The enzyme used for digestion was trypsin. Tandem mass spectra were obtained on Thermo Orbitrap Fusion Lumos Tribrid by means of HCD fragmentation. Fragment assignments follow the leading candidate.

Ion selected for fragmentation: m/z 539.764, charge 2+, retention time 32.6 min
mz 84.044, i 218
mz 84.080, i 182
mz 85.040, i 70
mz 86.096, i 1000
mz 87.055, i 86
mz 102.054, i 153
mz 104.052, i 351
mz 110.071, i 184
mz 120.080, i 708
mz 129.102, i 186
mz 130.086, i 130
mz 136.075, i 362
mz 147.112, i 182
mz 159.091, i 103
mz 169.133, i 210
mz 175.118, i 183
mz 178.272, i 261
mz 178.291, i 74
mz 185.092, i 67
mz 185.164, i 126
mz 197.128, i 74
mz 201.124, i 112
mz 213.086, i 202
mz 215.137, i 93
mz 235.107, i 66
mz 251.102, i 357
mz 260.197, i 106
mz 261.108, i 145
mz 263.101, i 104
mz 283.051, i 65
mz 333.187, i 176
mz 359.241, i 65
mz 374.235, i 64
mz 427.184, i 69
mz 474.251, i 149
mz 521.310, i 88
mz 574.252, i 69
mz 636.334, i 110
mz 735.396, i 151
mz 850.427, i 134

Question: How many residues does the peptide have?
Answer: It contains 9 residues.

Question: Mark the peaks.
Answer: immonium K-NH3 at 84.080, immonium L/I at 86.096, immonium N at 87.055, immonium M at 104.052, immonium F at 120.080, y1-H2O at 129.102, y1-NH3 at 130.086, y1 at 147.112, PD-CO internal at 185.092, PD internal at 213.086, DF-CO internal at 235.107, y2 at 260.197, DF internal at 263.101, y3 at 374.235, PDVD internal at 427.184, y8^2+ at 474.251, y4 at 521.310, PDVDF internal at 574.252, y5 at 636.334, y6 at 735.396, y7 at 850.427

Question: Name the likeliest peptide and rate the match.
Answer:
1. MPDVDFNLK	0.99